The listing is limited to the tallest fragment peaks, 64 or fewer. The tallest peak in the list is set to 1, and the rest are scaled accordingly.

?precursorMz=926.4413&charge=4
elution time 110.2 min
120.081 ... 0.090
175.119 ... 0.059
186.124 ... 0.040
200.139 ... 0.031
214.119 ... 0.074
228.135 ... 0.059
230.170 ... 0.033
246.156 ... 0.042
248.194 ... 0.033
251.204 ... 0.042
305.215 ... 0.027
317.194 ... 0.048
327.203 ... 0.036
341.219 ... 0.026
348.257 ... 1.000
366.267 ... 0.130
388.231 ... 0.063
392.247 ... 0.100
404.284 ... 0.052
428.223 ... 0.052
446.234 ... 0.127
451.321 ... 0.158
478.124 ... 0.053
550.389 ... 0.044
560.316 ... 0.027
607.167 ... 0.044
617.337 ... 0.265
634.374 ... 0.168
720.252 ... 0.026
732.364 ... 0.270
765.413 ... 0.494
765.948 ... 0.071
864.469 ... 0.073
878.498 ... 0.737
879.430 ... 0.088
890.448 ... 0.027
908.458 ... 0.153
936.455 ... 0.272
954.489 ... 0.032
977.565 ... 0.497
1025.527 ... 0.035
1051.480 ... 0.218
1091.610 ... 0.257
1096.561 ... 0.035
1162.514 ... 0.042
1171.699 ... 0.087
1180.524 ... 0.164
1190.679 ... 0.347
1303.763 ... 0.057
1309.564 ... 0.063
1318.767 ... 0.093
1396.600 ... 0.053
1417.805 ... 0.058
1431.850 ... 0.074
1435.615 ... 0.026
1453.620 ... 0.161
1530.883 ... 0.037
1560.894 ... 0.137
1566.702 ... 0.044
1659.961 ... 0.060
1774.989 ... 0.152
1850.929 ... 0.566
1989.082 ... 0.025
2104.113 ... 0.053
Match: [TMTpro]-VTEMLVNVLNIC[Carbamidomethyl]SDDELGSEEDGFDGATAAAR
Chance of being right: 0.99
PTMs: a TMTpro tag on the N-terminus and carbamidomethylation on C12
Molecular formula: C148[13C]7H249N39[15N]2O59S2
Calculated monoisotopic mass: 3701.7361 Da
Mass error: -0.0 ppm
Cleavages seen: 25 of 31
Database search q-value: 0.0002
Source protein: Protein phosphatase 3 catalytic subunit alpha (Ppp3ca, P63329)
Location: 361-392
Species: Rattus norvegicus
Precursor neutral mass: 3701.736 Da
Residues the ladder does not order: T2-E3, C12-E16, A27-T28
Annotated peaks:
175.119 → y1 +R
246.156 → y2 +A
317.194 → y3 +A
388.231 → y4 +A
560.316 → y6 +AT
617.337 → y7 +G
732.364 → y8 +D
879.430 → y9 +F
936.455 → y10 +G
1051.480 → y11 +D
1180.524 → y12 +E
1309.564 → y13 +E
1396.600 → y14 +S
1453.620 → y15 +G
1566.702 → y16 +L
404.284 → b1 +[TMTpro]-V
634.374 → b3 +TE
765.413 → b4 +M
878.498 → b5 +L
977.565 → b6 +V
1091.610 → b7 +N
1190.679 → b8 +V
1303.763 → b9 +L
1417.805 → b10 +N
1530.883 → b11 +I
1162.514 → y12-H2O
1435.615 → y15-H2O
186.124 → internal VN-CO
200.139 → internal LN-CO
214.119 → internal VN
228.135 → internal LN
327.203 → internal LVN
341.219 → internal LNI
478.124 → internal C[Carbamidomethyl]SDD
120.081 → F immonium
305.215 → cleaved tag

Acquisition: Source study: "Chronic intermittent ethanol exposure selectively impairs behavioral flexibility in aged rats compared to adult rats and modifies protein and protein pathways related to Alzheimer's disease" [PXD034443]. The analysed material came from Rattus norvegicus. The sample: material: hippocampus; time: young adult (8 weeks old at start); tmt mix: ethanol gavage and water gavage rats; fraction: 3. Proteolysis: trypsin. Instrument of acquisition: Q Exactive HF.